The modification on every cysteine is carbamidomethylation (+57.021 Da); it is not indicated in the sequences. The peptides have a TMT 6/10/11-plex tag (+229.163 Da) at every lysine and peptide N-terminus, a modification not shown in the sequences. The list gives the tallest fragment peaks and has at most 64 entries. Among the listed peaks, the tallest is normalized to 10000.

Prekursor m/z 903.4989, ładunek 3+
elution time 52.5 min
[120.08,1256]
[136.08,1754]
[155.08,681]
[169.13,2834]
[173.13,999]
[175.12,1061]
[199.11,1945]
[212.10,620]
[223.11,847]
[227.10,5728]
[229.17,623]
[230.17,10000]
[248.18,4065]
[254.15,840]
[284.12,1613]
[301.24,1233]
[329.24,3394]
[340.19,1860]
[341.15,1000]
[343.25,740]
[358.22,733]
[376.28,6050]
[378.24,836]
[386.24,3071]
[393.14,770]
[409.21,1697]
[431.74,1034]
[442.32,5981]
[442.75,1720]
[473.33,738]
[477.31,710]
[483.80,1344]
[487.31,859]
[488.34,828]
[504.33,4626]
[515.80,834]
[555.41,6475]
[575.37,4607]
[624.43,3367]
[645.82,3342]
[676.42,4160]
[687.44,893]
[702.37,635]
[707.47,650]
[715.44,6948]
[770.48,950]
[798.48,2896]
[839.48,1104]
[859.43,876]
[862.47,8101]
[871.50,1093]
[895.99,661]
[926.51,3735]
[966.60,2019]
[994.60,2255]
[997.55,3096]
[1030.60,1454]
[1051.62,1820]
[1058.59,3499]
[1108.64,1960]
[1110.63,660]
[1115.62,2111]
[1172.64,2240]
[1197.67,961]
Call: VLICM[Oxidation]PVGGPELSLASYTAQK [99%]
Modifications: oxidation on M5
Monoisotopic mass: 2707.4694 Da
Explained intensity: 73%
Species: Rattus norvegicus
Precursor neutral mass: 2707.475 Da
Marked peaks: imm(Y) = 136.08, internal GP = 155.08, internal PE-CO = 199.11, internal GGP = 212.10, internal PE = 227.10, whole tag = 230.17, internal PVG = 254.15, internal GPE = 284.12, a1 = 301.24, b1 = 329.24, internal PEL = 340.19, internal GGPE = 341.15, y1 = 376.28, b2 = 442.32, y2-NH3 = 487.31, y2 = 504.33, b3 = 555.41, y3 = 575.37, y4 = 676.42, a4 = 687.44, b4 = 715.44, b5-CH4SO = 798.48, y5 = 839.48, b5 = 862.47, y6 = 926.51, b7-CH4SO = 994.60, y7 = 997.55, a7 = 1030.60, b8-CH4SO = 1051.62, b7 = 1058.59, b9-CH4SO = 1108.64, y8 = 1110.63, b8 = 1115.62, b9 = 1172.64, y9 = 1197.67

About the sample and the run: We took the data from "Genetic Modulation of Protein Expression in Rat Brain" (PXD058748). Derived from Rattus norvegicus. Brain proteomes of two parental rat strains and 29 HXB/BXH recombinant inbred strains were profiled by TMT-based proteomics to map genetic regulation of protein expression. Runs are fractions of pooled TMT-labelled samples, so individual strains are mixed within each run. Recorded for this sample: material: whole brain. The protease used was trypsin. Fragmentation: HCD; instrument: Orbitrap Fusion.